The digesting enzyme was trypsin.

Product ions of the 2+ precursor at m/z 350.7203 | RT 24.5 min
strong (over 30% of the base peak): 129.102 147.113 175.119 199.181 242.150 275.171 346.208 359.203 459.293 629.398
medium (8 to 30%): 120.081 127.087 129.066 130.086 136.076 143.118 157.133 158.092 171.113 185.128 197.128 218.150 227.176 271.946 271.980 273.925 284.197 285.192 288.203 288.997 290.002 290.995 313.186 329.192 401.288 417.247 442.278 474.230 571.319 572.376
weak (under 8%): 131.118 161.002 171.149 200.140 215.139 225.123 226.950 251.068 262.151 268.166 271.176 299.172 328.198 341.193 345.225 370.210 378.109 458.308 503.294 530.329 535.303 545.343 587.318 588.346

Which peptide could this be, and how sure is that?
* AGIIAGAK (99%)

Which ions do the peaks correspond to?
{"y4": 346.208, "y5": 459.293, "y3": 275.171, "y1": 147.113, "y1-H2O": 129.102, "b3": 242.150, "y7": 629.398, "y1-NH3": 130.086, "b2": 129.066, "y2": 218.150, "y6": 572.376, "int(GII)": 284.197, "int(IAGA)": 313.186, "y2-H2O": 200.140, "y4-H2O": 328.198}

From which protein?
Elongation factor 2 (PTSG_10759, F2UQA6, Salpingoeca rosetta), residues 43 to 50.

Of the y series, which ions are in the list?
y1, y2, y3, y4, y5, y6 and y7.

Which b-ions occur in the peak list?
b2 and b3.